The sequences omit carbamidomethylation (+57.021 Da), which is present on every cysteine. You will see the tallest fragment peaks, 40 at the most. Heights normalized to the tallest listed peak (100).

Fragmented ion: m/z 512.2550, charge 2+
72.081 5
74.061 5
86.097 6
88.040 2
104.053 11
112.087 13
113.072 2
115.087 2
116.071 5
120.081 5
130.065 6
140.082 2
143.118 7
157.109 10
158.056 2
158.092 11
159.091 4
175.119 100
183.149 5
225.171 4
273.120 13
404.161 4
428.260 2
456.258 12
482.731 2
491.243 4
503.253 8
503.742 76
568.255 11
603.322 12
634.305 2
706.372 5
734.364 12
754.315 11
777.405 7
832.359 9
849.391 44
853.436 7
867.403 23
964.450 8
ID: RLGEFMDR
Certainty: 99%
Modified residues: none
Monoisotopic mass: 1022.4967 Da
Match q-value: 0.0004
Protein: ATP synthase subunit b (atpF, A0ABX6EFT6)
Measured neutral mass: 1022.495 Da
Order not fixed by the main ion series: G3-E4
What each peak is:
86.097,imm. L/I
88.040,imm. D
104.053,imm. M
112.087,imm. R-NH3
120.081,imm. F
157.109,y1-H2O
158.092,y1-NH3
175.119,y1
273.120,y2-NH3
404.161,y3-NH3
428.260,a4
456.258,b4
503.253,p-H2O^2
503.742,p-NH3^2
568.255,y4
603.322,b5
706.372,a6
734.364,b6
754.315,y6
832.359,b7-NH3
849.391,b7
867.403,y7

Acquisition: Organism of origin: Methylocystis hydrogenophila. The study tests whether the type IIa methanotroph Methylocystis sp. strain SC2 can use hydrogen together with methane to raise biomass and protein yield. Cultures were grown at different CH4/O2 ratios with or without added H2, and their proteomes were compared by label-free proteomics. Conditions of this sample: strain: SC2; material: cells. Digestion was done with trypsin. Source instrument: Q Exactive.